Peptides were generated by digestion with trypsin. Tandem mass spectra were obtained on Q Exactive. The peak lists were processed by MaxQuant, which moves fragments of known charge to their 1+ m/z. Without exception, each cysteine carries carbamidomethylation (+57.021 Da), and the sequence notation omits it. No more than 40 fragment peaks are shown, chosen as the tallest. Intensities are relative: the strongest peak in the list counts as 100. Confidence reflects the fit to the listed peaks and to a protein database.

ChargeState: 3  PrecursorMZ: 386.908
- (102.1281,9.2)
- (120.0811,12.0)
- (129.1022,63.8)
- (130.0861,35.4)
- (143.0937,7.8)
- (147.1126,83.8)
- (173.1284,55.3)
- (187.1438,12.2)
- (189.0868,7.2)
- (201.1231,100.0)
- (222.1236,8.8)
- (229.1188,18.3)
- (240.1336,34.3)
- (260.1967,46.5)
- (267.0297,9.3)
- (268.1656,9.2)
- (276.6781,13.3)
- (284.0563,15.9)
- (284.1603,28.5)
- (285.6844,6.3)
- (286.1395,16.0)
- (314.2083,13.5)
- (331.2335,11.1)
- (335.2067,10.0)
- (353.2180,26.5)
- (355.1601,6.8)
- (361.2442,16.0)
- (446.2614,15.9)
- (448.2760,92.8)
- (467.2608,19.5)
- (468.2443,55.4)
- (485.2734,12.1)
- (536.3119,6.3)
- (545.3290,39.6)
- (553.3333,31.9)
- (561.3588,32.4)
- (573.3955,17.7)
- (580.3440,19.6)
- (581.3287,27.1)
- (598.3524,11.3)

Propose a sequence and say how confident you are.
QKIDILSTIK (very high, 99%)

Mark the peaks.
147.1126 (y(1)), 260.1967 (y(2)), 361.2442 (y(3)), 448.2760 (y(4)), 561.3588 (y(5)), 485.2734 (b(4)), 598.3524 (b(5)), 129.1022 (y(1)-18), 130.0861 (y(1)-17), 240.1336 (b(2)-17), 120.0811 (b(2)-18^2), 353.2180 (b(3)-17), 467.2608 (b(4)-18), 468.2443 (b(4)-17), 580.3440 (b(5)-18), 581.3287 (b(5)-17), 173.1284 (internal-LS-28), 189.0868 (internal-ST), 201.1231 (internal-LS), 229.1188 (internal-ID), 314.2083 (internal-ILS)

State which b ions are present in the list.
b4 and b5.

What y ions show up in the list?
y1, y2, y3, y4 and y5.

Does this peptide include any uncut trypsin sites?
1 missed, following K2.